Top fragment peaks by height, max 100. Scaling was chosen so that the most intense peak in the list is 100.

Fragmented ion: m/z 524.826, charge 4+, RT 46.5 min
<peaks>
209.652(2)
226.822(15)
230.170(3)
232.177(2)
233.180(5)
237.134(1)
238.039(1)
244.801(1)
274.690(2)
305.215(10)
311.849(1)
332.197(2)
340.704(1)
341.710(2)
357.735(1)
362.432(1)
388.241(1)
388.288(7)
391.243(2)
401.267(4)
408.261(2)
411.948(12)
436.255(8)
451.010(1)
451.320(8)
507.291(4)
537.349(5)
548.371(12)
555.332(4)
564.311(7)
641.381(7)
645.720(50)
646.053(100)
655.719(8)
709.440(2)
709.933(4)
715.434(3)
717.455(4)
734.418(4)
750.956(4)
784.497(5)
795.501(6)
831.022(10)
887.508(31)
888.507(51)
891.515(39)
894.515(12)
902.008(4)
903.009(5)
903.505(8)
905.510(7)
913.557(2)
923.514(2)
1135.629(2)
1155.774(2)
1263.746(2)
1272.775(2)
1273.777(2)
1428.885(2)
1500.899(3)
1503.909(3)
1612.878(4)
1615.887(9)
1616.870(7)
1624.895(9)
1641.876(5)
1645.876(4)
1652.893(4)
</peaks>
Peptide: (tmtpro)-MAGVAEK(tmtpro)PRPK(tmtpro) (99%)
Calculated monoisotopic mass: 2095.2758 Da | Share of listed intensity explained: 18% | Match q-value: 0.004 | Peptide ends: one end was not made by the enzyme
Peaks accounted for: 451.320 [y1 +K(tmtpro)], 548.371 [y2 +P], 274.690 [y2 2+], 401.267 [y4 2+ +PR], 411.948 [y5 3+ +K(tmtpro)], 717.455 [y7 2+ +AE], 795.501 [y9 2+ +GV], 831.022 [y10 2+ +A], 436.255 [b1 +(tmtpro)-M], 507.291 [b2 +A], 564.311 [b3 +G], 734.418 [b5 +VA], 784.497 [y4-NH3], 408.261 [a1], 305.215 [tag ion]

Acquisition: Digestion enzyme: trypsin. The mass spectrometer was Orbitrap Fusion Lumos.